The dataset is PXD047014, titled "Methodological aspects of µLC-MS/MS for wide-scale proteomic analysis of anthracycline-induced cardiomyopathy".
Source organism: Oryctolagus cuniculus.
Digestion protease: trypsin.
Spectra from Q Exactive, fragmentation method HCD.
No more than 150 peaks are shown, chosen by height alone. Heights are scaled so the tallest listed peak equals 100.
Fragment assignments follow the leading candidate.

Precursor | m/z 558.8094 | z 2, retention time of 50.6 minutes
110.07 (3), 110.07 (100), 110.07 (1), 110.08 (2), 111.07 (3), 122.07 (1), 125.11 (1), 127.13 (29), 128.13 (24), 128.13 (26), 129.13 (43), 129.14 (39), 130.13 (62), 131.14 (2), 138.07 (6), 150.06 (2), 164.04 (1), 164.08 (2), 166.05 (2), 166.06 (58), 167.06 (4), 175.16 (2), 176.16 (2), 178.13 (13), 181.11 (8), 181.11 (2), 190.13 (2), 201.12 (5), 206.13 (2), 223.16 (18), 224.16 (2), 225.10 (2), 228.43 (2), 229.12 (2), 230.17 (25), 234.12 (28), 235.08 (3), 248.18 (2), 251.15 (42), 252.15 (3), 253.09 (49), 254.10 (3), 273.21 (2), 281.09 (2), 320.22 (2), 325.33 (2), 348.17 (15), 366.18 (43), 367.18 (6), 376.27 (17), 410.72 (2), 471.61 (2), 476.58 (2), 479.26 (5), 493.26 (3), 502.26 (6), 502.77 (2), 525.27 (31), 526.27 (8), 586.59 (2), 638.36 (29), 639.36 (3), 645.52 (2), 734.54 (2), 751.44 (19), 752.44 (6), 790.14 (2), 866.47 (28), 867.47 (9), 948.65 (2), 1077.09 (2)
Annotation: 110.07: H immonium, 130.13: reporter, 253.09: internal-HD, 129.13: reporter, 366.18: b3, 251.15: b2, 129.14: reporter, 525.27: y2, 127.13: reporter, 638.36: y3, 866.47: y5, 128.13: reporter, 230.17: tag ion, 128.13: reporter, 751.44: y4, 223.16: a2, 376.27: y1, 348.17: b3-H2O, 867.47: y5 isotope, 526.27: y2 isotope, 752.44: y4 isotope, 502.26: y6(2+), 367.18: b3 isotope, 201.12: internal-DI-CO, 479.26: b4, 639.36: y3 isotope, 252.15: b2 isotope, 493.26: y6-H2O(2+), 254.10: internal-HD isotope, 111.07: H immonium isotope, 229.12: internal-DI, 131.14: reporter, 225.10: internal-HD-CO, 224.16: a2 isotope, 502.77: y6(2+) isotope
Likeliest peptide: IHDILC[+45.9877]K[+229.1629] [99%]
Mods: methylthio (MMTS) blocking on C6 and a TMT 6/10/11-plex tag on K7
Monoisotopic mass: 1115.6034 Da
Precursor mass error: +0.7 ppm
Cleavages seen: 6 of 6
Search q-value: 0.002
Protein: Leucine-rich PPR motif-containing protein, mitochondrial (LRPPRC, G1T8M9)
Position in protein: 922-928
Species: Oryctolagus cuniculus
Order not shown by the fragments: none